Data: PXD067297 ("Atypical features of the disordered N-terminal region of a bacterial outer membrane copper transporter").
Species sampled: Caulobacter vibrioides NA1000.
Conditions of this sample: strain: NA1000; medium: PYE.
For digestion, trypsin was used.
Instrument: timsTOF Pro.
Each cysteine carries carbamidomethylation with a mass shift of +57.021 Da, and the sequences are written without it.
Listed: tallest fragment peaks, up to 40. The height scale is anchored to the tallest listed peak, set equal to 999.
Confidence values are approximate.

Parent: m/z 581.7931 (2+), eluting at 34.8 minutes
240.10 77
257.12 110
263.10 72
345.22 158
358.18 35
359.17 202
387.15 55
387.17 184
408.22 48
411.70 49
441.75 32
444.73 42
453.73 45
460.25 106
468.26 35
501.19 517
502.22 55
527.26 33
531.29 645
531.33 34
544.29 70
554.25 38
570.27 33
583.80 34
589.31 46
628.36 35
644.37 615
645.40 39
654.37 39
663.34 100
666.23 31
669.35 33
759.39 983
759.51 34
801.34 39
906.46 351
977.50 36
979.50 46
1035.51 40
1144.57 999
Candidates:
- QGAFDIADVAR: 99%
Mods: none
Molecular formula: C50H79N15O17
Mass error: -5.3 ppm
Intensity explained: 55%
Cleavages seen: 7 of 10
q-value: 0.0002
Protein's organism: Caulobacter vibrioides
Peptide ends: one end was not made by the enzyme
Marked peaks: b3-NH3 (240.10), b3 (257.12), internal FD (263.10), y3 (345.22), b4-NH3 (387.17), y8-H2O^2 (444.73), y4 (460.25), y5 (531.29), y6 (644.37), y7 (759.39), b8-NH3 (801.34), y8 (906.46), y9 (977.50)